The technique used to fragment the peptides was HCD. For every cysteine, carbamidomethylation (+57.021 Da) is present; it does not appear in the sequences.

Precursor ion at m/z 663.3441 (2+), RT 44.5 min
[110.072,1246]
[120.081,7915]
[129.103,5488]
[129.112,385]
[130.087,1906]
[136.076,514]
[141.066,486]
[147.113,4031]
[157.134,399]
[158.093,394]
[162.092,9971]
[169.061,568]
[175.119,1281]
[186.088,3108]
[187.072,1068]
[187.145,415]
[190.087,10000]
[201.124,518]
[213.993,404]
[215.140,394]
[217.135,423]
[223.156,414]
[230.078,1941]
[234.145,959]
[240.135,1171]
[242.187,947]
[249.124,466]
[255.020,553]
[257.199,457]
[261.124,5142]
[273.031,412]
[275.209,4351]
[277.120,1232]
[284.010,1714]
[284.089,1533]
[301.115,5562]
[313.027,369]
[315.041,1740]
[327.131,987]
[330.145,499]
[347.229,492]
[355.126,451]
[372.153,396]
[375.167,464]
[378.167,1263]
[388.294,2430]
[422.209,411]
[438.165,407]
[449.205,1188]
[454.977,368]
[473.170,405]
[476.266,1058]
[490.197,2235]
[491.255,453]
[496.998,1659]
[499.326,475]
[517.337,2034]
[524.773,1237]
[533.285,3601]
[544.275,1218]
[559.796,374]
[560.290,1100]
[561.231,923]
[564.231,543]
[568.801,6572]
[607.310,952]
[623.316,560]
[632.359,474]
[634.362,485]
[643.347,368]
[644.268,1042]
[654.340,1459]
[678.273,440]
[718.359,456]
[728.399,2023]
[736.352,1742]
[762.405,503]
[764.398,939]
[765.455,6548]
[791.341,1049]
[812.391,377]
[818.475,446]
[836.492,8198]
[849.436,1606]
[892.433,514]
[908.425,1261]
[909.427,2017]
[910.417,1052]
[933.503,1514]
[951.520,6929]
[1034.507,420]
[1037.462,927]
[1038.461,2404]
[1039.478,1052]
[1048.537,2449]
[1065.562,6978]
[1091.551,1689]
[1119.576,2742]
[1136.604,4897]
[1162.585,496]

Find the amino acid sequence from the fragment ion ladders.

The precursor's neutral mass is 1324.674 Da, given m/z 663.3441 and charge 2+.

The y-ion series, read from the C-terminus, with a start of 19.018 (water plus a proton):
y1 147.113: +128.095 = K
y2 275.209: +128.096 = K
y3 388.294: +113.085 = L/I
y4 517.337: +129.043 = E
y6 765.455: +248.118 = possibly F + T (order not shown)
y7 836.492: +71.037 = A
y8 951.520: +115.028 = D
y9 1065.562: +114.042 = N
y10 1136.604: +71.042 = A
Gap between the last y ion and the whole peptide (MH+): 189.08 = F with the terminal +42.01

Starting from a proton (1.007), the b series reads from the N-terminus:
b1 190.087: +189.080 = F with the terminal +42.01
b2 261.124: +71.037 = A
b3 375.167: +114.043 = N
b4 490.197: +115.030 = D
b5 561.231: +71.034 = A

What the steps support is [+42.0106]-FANDA[gap 248.118]ELKK; they leave the rest open. Any L could be I.

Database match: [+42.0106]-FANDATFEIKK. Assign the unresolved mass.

TF accounts for the 248.118 gap (calc. 248.116).
Whole peptide: calculated 1324.666 Da, measured 1324.674.

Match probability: 0.99
Marked peaks:
- 190.087: b1
- 162.092: a1
- 836.492: y7
- 120.081: imm F
- 1065.562: y9
- 951.520: y8
- 568.801: y10++
- 765.455: y6
- 301.115: int AND
- 129.103: y1-H2O
- 261.124: b2
- 1136.604: y10
- 275.209: y2
- 147.113: y1
- 533.285: y9++
- 186.088: int AN
- 1119.576: y10-NH3
- 1048.537: y9-NH3
- 388.294: y3
- 490.197: b4
- 517.337: y4
- 230.078: int ND
- 130.087: y1-NH3
- 933.503: y8-H2O
- 654.340: prec-H2O++
- 378.167: int TFE
- 524.773: y9-NH3++
- 277.120: int FE
- 449.205: int ATFE
- 560.290: y10-NH3++
- 187.072: int DA
- 476.266: y8++
- 791.341: b7-H2O
- 644.268: b6-H2O
- 242.187: int IK
- 561.231: b5
- 499.326: y4-H2O
- 249.124: int TF
- 375.167: b3
- 257.199: y2-H2O
- 491.255: int TFEI
- 818.475: y7-H2O
- 473.170: b4-NH3
- 372.153: int ANDA
- 158.093: int AN-CO
- 559.796: y10-H2O++